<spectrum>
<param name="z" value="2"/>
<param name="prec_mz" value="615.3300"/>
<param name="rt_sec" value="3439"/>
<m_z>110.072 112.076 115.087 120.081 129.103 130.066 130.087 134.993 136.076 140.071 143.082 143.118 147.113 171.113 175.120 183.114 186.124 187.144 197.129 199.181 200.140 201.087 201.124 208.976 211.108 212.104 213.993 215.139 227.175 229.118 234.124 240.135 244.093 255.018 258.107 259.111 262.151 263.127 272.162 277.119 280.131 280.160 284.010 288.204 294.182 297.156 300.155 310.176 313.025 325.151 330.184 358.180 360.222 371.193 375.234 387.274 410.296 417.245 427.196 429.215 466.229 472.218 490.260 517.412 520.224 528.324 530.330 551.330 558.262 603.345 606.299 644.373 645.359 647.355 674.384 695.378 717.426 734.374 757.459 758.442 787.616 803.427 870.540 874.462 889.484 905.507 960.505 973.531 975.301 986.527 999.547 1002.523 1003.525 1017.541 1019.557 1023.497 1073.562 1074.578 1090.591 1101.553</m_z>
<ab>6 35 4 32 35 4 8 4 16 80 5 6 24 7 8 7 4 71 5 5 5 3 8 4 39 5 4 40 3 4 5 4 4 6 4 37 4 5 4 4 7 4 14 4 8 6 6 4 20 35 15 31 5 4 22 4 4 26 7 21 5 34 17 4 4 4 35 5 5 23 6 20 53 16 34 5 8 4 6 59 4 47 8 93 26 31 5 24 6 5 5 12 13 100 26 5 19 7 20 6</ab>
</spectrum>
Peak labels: y1 +K at 147.11, y4 +GGV at 360.22, y5 +G at 417.25, y6 +L at 530.33, y7 +D at 645.36, y8 +L at 758.44, y9 +F at 905.51, y10 +N at 1019.56, y11 +A at 1090.59, b1 +(ac)-P at 140.07, b2 +A at 211.11, b3 +N at 325.15, b4 +F at 472.22, y1-H2O at 129.10, y1-NH3 at 130.09, y10-NH3 at 1002.52, y11-NH3 at 1073.56, a1 at 112.08, a2 at 183.11, a3 at 297.16, F immonium at 120.08, y10-NH3 M+1 at 1003.53
Plausible peptides:
1) (ac)-PANFLDLGGGVK (confidence 99%)
Molecular formula: C56H88N14O17 | Mass error: +0.2 ppm | Bond coverage: 9 of 11 | Source protein: Succinate--CoA ligase [GDP-forming] subunit beta, mitochondrial (SUCLG2, Q96I99) | Protein positions: 327-338 | Species: Homo sapiens

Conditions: Sample species: Homo sapiens. The proteins underwent trypsin digestion. Precursor fragmentation: HCD.